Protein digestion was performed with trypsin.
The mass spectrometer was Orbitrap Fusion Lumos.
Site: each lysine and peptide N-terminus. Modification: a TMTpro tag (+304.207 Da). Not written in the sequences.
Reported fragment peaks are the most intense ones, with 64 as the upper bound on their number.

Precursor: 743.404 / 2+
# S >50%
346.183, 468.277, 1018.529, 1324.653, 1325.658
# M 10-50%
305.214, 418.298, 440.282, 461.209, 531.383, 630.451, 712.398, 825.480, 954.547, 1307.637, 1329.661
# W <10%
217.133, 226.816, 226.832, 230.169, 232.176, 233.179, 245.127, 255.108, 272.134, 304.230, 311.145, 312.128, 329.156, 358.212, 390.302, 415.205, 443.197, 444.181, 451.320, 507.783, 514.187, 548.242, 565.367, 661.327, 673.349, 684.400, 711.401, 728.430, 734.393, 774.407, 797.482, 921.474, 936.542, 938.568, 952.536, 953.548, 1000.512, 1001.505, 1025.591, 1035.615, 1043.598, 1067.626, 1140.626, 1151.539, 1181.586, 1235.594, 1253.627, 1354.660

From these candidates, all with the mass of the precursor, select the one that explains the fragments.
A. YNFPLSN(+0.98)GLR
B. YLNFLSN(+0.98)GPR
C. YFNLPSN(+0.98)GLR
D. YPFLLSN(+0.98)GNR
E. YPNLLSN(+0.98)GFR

YPFLLSN(+0.98)GNR, candidate D. Matched fragment ions of the b and y series: 2 for A, 2 for B, 2 for C, 13 for D and 3 for E.

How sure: secure, 99%
Assigned peaks: int(PF-CO) (217.13) | int(PF) (245.13) | y2-NH3 (272.13) | intact tag (305.21) | y3-NH3 (329.16) | y3 (346.18) | int(PFL) (358.21) | a1 (440.28) | y4-H2O (443.20) | y4-NH3 (444.18) | y4 (461.21) | b1 (468.28) | y5 (548.24) | y6 (661.33) | a3 (684.40) | b3 (712.40) | p-H2O(2+) (734.39) | y7 (774.41) | a4 (797.48) | b4 (825.48) | y8 (921.47) | b5 (938.57) | y9-H2O (1000.51) | y9-NH3 (1001.51) | y9 (1018.53) | b6 (1025.59) | b7 (1140.63)